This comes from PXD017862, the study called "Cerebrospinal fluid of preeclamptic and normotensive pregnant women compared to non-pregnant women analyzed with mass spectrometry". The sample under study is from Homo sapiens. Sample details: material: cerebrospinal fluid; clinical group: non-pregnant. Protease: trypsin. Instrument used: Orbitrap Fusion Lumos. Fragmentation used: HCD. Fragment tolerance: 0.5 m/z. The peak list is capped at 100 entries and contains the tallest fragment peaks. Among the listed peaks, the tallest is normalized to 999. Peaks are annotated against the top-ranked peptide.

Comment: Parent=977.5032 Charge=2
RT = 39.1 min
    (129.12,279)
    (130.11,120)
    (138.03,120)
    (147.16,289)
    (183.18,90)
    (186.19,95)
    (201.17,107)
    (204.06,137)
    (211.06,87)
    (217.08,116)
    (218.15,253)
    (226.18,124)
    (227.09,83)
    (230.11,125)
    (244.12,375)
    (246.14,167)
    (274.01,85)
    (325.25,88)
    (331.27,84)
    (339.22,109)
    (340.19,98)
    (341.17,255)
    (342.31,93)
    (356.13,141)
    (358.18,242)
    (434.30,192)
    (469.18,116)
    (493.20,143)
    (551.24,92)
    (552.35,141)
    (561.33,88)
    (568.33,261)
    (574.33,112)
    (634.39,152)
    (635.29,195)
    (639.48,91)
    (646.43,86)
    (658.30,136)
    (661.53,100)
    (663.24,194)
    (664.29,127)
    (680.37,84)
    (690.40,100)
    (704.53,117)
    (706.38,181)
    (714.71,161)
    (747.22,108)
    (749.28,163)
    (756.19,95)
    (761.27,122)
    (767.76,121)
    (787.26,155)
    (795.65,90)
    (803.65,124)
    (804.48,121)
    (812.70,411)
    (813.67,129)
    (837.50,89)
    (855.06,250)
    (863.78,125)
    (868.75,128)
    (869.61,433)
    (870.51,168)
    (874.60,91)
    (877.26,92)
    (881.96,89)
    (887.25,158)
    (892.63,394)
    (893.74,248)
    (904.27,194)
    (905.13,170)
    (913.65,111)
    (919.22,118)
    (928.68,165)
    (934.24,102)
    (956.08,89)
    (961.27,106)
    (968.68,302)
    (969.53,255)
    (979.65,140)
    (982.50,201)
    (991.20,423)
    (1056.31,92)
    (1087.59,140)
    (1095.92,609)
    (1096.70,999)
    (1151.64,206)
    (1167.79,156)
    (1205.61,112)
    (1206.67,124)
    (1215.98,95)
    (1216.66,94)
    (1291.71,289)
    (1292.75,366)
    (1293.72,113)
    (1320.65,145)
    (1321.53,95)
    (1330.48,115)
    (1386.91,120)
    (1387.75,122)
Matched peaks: 147.16 [y(1)], 218.15 [y(2)], 331.27 [y(3)], 434.30 [y(4)], 634.39 [y(6)], 749.28 [y(7)], 1167.79 [y(10)], 869.61 [y(15)++], 217.08 [b(2)], 561.33 [b(5)], 787.26 [b(7)], 1205.61 [b(10)], 1320.65 [b(11)], 812.70 [b(14)++], 129.12 [y(1)-H2O], 201.17 [y(2)-NH3], 646.43 [a(6)], 968.68 [parent-H2O++], 1321.53 [b(11) isotope]
Interpretation: SETKDLLFRDDTVCLAK - very high
PTMs: none | Formula: C84H140N22O29S | Monoisotopic mass: 1952.9877 Da | Mass error: +2.1 ppm | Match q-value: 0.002 | Neutral mass: 1952.992 Da | Order taken from the database: S1-E2, T3-D5, F8-D10, T12-V13